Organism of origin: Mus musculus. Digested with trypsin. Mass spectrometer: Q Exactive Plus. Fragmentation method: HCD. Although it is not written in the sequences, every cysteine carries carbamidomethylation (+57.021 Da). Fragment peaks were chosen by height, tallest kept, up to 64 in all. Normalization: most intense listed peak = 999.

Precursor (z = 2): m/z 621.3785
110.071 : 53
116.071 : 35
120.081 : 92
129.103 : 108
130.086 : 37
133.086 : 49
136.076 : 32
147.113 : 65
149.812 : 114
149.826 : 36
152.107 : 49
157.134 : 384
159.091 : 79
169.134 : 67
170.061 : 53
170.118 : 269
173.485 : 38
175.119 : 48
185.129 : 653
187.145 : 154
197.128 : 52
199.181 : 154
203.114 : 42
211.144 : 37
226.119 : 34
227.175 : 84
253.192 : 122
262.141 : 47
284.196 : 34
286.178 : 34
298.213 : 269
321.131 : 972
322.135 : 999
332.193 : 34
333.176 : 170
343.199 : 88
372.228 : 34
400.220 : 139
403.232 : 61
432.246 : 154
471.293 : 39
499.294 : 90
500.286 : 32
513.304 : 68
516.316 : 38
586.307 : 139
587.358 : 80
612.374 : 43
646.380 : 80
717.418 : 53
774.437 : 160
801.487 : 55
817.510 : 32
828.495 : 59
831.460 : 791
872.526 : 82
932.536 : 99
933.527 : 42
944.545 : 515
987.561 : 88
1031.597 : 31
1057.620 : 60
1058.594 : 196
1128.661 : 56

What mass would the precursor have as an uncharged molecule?
Applying (m/z − 1.00728) × 2 yields 1240.742 Da.

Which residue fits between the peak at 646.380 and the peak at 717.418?
The peaks are 71.038 apart, matching alanine (A) with residue mass 71.037.

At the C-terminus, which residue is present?
K, lysine.

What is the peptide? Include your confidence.
- LAILGGAK(hib)VADK, 90%

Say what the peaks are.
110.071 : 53 [unknown]
116.071 : 35 [unknown]
120.081 : 92 [unknown]
129.103 : 108 [y1-H2O]
130.086 : 37 [y1-NH3]
133.086 : 49 [unknown]
136.076 : 32 [unknown]
147.113 : 65 [y1]
149.812 : 114 [unknown]
149.826 : 36 [unknown]
152.107 : 49 [unknown]
157.134 : 384 [a2]
159.091 : 79 [unknown]
169.134 : 67 [unknown]
170.061 : 53 [unknown]
170.118 : 269 [unknown]
173.485 : 38 [unknown]
175.119 : 48 [unknown]
185.129 : 653 [b2]
187.145 : 154 [unknown]
197.128 : 52 [unknown]
199.181 : 154 [unknown]
203.114 : 42 [unknown]
211.144 : 37 [unknown]
226.119 : 34 [unknown]
227.175 : 84 [unknown]
253.192 : 122 [unknown]
262.141 : 47 [y2]
284.196 : 34 [int(ILG)]
286.178 : 34 [unknown]
298.213 : 269 [b3]
321.131 : 972 [unknown]
322.135 : 999 [unknown]
332.193 : 34 [unknown]
333.176 : 170 [y3]
343.199 : 88 [int(GAK(hib))]
372.228 : 34 [unknown]
400.220 : 139 [int(GGAK(hib))]
403.232 : 61 [unknown]
432.246 : 154 [y4]
471.293 : 39 [unknown]
499.294 : 90 [unknown]
500.286 : 32 [unknown]
513.304 : 68 [unknown]
516.316 : 38 [unknown]
586.307 : 139 [unknown]
587.358 : 80 [unknown]
612.374 : 43 [parent-H2O²⁺]
646.380 : 80 [y5]
717.418 : 53 [y6]
774.437 : 160 [y7]
801.487 : 55 [unknown]
817.510 : 32 [unknown]
828.495 : 59 [unknown]
831.460 : 791 [y8]
872.526 : 82 [unknown]
932.536 : 99 [unknown]
933.527 : 42 [unknown]
944.545 : 515 [y9]
987.561 : 88 [unknown]
1031.597 : 31 [unknown]
1057.620 : 60 [y10]
1058.594 : 196 [unknown]
1128.661 : 56 [y11]

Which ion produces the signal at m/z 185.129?
The ion b2 accounts for m/z 185.129: the first 2 residues (LA), charge 1+.

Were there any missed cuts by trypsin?
Zero.

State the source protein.
Phosphoglycerate kinase 1 (Pgk1, P09411), residues 209 to 220.

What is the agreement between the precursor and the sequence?
We calculate m/z 621.3768, so the error is +2.7 ppm.